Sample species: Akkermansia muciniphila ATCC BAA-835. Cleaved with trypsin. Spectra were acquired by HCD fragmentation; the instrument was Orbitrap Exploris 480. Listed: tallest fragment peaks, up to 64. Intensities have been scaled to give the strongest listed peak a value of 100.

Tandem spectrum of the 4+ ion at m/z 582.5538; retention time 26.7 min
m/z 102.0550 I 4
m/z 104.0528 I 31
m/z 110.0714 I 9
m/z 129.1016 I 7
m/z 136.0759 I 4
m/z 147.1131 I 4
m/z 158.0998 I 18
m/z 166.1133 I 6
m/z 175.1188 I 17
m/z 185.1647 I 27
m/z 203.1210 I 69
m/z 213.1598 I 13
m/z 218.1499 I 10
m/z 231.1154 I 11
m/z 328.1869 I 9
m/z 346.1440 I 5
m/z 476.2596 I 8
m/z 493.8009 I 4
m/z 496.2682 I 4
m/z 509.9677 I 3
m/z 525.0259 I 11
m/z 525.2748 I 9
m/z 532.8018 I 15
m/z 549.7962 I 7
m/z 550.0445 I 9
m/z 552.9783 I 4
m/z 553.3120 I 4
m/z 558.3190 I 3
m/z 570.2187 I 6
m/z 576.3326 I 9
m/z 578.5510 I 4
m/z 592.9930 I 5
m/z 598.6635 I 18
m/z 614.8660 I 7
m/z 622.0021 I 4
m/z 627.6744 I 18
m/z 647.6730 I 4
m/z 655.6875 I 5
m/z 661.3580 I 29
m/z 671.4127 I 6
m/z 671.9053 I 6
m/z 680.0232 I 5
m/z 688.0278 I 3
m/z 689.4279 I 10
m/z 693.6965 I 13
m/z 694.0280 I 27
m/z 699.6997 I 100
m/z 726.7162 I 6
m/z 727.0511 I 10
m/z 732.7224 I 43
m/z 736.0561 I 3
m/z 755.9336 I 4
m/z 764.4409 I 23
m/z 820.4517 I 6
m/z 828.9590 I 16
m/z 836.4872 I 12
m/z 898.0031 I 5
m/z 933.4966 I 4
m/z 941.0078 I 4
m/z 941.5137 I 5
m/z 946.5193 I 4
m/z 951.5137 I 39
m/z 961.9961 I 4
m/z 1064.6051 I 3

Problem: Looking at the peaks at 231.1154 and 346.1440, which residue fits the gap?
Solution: The spacing comes out at 115.0286. That corresponds to aspartate (D), residue mass 115.0269.

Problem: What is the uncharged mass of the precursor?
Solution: 2326.186 Da [(m/z − 1.00728) × 4].

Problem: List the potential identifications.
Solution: MVDTSHEWIIERTGIVERR (very strong, 99%)

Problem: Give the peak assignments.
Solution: 699.70 (y17^3), 203.12 (a2), 732.72 (y18^3), 104.05 (immonium M), 661.36 (y16^3), 764.44 (y12^2), 598.66 (y14^3), 627.67 (y15^3), 175.12 (y1), 828.96 (y13^2), 231.12 (b2), 525.03 (y17^4), 525.27 (y17^4 isotope), 110.07 (immonium H), 550.04 (y18^4 isotope), 549.80 (y18^4), 614.87 (y10^2), 820.45 (y13-NH3^2), 166.11 (y2^2), 941.51 (y15^2 isotope), 346.14 (b3), 553.31 (y13^3 isotope), 102.06 (immonium E), 755.93 (y12-NH3^2), 552.98 (y13^3), 941.01 (y15^2), 493.80 (y8^2), 496.27 (y16^4), 558.32 (y9^2), 509.97 (y12^3)
Another precursor seems to contribute: VLDFLTKEAK [z=2] - 147.11 (y1), 213.16 (b2), 218.15 (y2), 328.19 (b3), 576.33 (y5), 836.49 (y7), 946.52 (b8), 951.51 (y8), 1064.61 (y9)